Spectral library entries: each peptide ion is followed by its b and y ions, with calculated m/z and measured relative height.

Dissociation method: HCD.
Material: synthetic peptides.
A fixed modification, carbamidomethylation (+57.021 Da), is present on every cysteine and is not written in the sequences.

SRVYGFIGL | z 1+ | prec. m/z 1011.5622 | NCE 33
{244.140, 100}[b2] {302.207, 40}[y3] {343.209, 47}[b3] {506.272, 27}[b4]
{563.294, 38}[b5] {710.362, 71}[b6] {823.446, 44}[b7] {880.468, 69}[b8]

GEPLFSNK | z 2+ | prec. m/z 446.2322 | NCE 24
{187.071, 13}[b2] {348.188, 3}[y3] {353.200, 100}[y6^2] {495.256, 11}[y4]
{608.340, 4}[y5] {705.393, 26}[y6]

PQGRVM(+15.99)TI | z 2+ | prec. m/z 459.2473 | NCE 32
{132.102, 14}[y1] {226.119, 35}[b2] {233.150, 13}[y2] {269.658, 4}[b5^2]
{343.176, 28}[b6^2] {393.700, 9}[b7^2] {439.241, 6}[b4] {538.310, 4}[b5]
{685.345, 12}[b6] {692.376, 85}[y6] {786.393, 5}[b7] {820.435, 100}[y7]

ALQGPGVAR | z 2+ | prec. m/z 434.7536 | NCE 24
{175.119, 2}[y1] {185.128, 25}[b2] {246.156, 18}[y2] {250.153, 7}[y5^2]
{313.187, 12}[b3] {342.693, 25}[y7^2] {345.224, 2}[y3] {370.208, 6}[b4]
{399.235, 7}[y8^2] {402.246, 3}[y4] {499.299, 33}[y5] {556.320, 100}[y6]
{684.379, 60}[y7]

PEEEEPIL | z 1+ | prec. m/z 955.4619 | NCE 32
{227.103, 76}[b2] {245.186, 13}[y2] {342.239, 54}[y3] {356.145, 97}[b3]
{471.281, 8}[y4] {485.188, 86}[b4] {614.230, 100}[b5] {711.283, 41}[b6]
{824.367, 14}[b7]

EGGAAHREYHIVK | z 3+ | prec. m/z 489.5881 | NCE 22
{147.113, 89}[y1] {187.071, 11}[b2] {246.181, 26}[y2] {472.769, 49}[y7^2]
{541.299, 60}[y8^2] {554.750, 9}[b10^2] {576.817, 74}[y9^2] {611.292, 23}[b11^2]
{612.336, 29}[y10^2] {640.847, 100}[y11^2] {660.826, 80}[b12^2] {669.357, 97}[y12^2]

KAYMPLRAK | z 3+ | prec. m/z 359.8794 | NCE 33
{147.113, 8}[y1] {200.139, 2}[b2] {218.150, 3}[y2] {292.698, 17}[y5^2]
{358.218, 3}[y6^2] {363.203, 10}[b3] {374.251, 10}[y3] {475.268, 1}[y8^2]
{487.335, 18}[y4] {494.243, 3}[b4] {584.388, 100}[y5] {715.428, 19}[y6]
{878.492, 2}[y7]

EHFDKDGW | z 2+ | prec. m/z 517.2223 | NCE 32
{205.097, 53}[y1] {262.119, 25}[y2] {267.109, 97}[b2] {377.146, 4}[y3]
{414.177, 18}[b3] {415.177, 11}[b7^2] {452.701, 81}[y7^2] {505.241, 31}[y4]
{529.204, 7}[b4] {620.267, 47}[y5] {767.336, 100}[y6] {829.348, 12}[b7]
{904.395, 4}[y7]

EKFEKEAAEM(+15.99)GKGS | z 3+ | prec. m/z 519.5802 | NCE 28
{106.050, 5}[y1] {163.071, 12}[y2] {248.115, 3}[y5^2] {258.145, 6}[b2]
{291.166, 3}[y3] {312.637, 6}[y6^2] {348.155, 6}[y7^2] {348.188, 13}[y4]
{383.674, 4}[y8^2] {396.200, 3}[b6^2] {405.213, 9}[b3] {431.719, 4}[b7^2]
{448.195, 2}[y9^2] {467.237, 3}[b8^2] {495.223, 26}[y5] {512.242, 24}[y10^2]
{531.759, 3}[b9^2] {534.256, 7}[b4] {576.764, 21}[y11^2] {605.276, 4}[b10^2]
{624.266, 16}[y6] {633.787, 2}[b11^2] {650.298, 100}[y12^2] {662.351, 2}[b5]
{695.303, 12}[y7] {697.835, 3}[b12^2] {714.345, 2}[y13^2] {726.345, 2}[b13^2]
{766.340, 7}[y8] {862.430, 1}[b7] {895.383, 4}[y9] {933.468, 1}[b8]
{1023.478, 1}[y10]

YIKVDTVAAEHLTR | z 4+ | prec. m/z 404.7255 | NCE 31
{175.119, 29}[y1] {263.658, 43}[y4^2] {276.167, 20}[y2] {277.155, 4}[b2]
{310.176, 2}[b5^2] {328.180, 15}[y5^2] {360.700, 2}[b6^2] {363.698, 37}[y6^2]
{389.251, 45}[y3] {399.217, 100}[y7^2] {447.249, 17}[y12^3] {447.578, 9}[b12^3]
{448.751, 20}[y8^2] {481.271, 4}[b9^2] {484.944, 5}[y13^3] {504.318, 6}[b4]
{526.310, 43}[y4] {556.788, 15}[y10^2] {606.323, 13}[y11^2] {619.345, 5}[b5]
{655.352, 32}[y5] {670.370, 4}[y12^2] {670.864, 4}[b12^2] {720.393, 11}[b6]
{721.388, 4}[b13^2] {726.389, 27}[y6] {797.426, 38}[y7] {896.495, 6}[y8]
{997.543, 2}[y9] {1112.569, 3}[y10]

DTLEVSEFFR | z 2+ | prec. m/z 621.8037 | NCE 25
{175.119, 7}[y1] {217.082, 27}[b2] {322.187, 7}[y2] {330.166, 17}[b3]
{459.209, 41}[b4] {469.256, 13}[y3] {513.766, 14}[y8^2] {558.277, 11}[b5]
{598.298, 16}[y4] {645.309, 2}[b6] {685.330, 100}[y5] {784.399, 91}[y6]
{913.441, 73}[y7] {1026.526, 22}[y8]

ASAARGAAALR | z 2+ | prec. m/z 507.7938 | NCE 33
{159.076, 18}[b2] {175.119, 100}[y1] {230.114, 9}[b3] {288.203, 5}[y2]
{301.151, 6}[b4] {328.677, 3}[b8^2] {357.722, 3}[y7^2] {359.240, 6}[y3]
{364.196, 4}[b9^2] {393.241, 5}[y8^2] {420.738, 4}[b10^2] {428.759, 7}[y9^2]
{430.277, 10}[y4] {457.252, 13}[b5] {472.275, 5}[y10^2] {501.314, 9}[y5]
{514.273, 2}[b6] {558.336, 65}[y6] {585.310, 6}[b7] {656.347, 19}[b8]
{727.385, 60}[b9] {840.469, 53}[b10]